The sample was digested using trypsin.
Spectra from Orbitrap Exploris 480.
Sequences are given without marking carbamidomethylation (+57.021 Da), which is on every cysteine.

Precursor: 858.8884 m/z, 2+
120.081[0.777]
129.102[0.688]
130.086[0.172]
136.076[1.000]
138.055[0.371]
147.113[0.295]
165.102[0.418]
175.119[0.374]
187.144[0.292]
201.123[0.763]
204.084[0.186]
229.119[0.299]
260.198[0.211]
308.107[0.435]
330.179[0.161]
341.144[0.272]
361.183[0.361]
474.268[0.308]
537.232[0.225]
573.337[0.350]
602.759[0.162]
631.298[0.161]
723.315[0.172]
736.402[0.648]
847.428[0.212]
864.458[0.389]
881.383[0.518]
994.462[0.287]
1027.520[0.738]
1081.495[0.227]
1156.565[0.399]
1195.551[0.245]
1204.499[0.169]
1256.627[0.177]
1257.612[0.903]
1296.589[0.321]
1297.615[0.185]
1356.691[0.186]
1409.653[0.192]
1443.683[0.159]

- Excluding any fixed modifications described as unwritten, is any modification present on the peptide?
  No modification to report.

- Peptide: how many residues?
  It has 14 residues.

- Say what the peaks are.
  120.081 imm. F, 129.102 y1-H2O, 130.086 y1-NH3, 147.113 y1, 308.107 b2, 537.232 y4, 723.315 b6, 881.383 y7, 994.462 b9, 1081.495 y9, 1195.551 y10, 1296.589 y11, 1409.653 y12

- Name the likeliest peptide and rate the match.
  FCLTNSIGTWCETK
Confidence: 0.99

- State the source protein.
  receptor protein-tyrosine kinase (FLT3, E6ZIS2), residues 59 to 72.

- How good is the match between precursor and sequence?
  The m/z calculates to 858.8896, so the error is -1.4 ppm.

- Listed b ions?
  b2, b6 and b9.